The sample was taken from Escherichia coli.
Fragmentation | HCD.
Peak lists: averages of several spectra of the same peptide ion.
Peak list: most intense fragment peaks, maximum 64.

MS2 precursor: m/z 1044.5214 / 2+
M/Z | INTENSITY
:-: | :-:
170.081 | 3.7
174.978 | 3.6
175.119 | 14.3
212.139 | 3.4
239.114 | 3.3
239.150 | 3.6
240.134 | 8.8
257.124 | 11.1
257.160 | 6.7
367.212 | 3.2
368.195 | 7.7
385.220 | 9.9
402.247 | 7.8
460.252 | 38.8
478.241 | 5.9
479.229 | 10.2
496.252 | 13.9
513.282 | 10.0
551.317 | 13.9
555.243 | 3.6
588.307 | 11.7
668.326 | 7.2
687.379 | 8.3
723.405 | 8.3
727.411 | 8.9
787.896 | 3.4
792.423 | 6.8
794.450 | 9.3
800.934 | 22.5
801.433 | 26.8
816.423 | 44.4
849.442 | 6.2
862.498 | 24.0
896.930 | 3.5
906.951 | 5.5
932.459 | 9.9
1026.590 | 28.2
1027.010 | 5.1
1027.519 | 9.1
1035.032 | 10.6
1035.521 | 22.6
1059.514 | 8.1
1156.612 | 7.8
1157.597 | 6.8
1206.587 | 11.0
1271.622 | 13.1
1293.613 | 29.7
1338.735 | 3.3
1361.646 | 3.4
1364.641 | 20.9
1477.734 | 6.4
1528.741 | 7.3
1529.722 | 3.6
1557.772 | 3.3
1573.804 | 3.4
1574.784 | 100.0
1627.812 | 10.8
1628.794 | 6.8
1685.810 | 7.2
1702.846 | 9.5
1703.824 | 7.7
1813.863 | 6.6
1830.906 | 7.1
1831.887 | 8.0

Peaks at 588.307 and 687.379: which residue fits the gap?
With a residue mass of 99.068, valine (V) matches the gap of 99.072.

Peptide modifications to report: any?
Yes; deamidation on N11.

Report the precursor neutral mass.
In daltons, 2087.028, from (m/z − 1.00728) × 2.

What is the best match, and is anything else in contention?
KEQQPLASFQN[Deamidated]EVQPSTR [probable]

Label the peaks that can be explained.
175.119 -> y1; 240.134 -> b2-H2O; 257.124 -> QQ internal; 368.195 -> b3-H2O; 460.252 -> y4; 496.252 -> b4-H2O; 588.307 -> y5; 687.379 -> y6; 787.896 -> y14^2+; 816.423 -> y7; 906.951 -> b16^2+; 1035.521 -> precursor-H2O^2+; 1059.514 -> y9; 1157.597 -> b10; 1206.587 -> y10; 1293.613 -> y11; 1364.641 -> y12; 1477.734 -> y13; 1557.772 -> y14-NH3; 1574.784 -> y14; 1628.794 -> b14; 1685.810 -> y15-NH3; 1702.846 -> y15; 1703.824 -> y15 M+1; 1813.863 -> y16-NH3; 1830.906 -> y16; 1831.887 -> y16 M+1

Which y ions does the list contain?
y1, y4, y5, y6, y7, y9, y10, y11, y12, y13, y14, y15 and y16.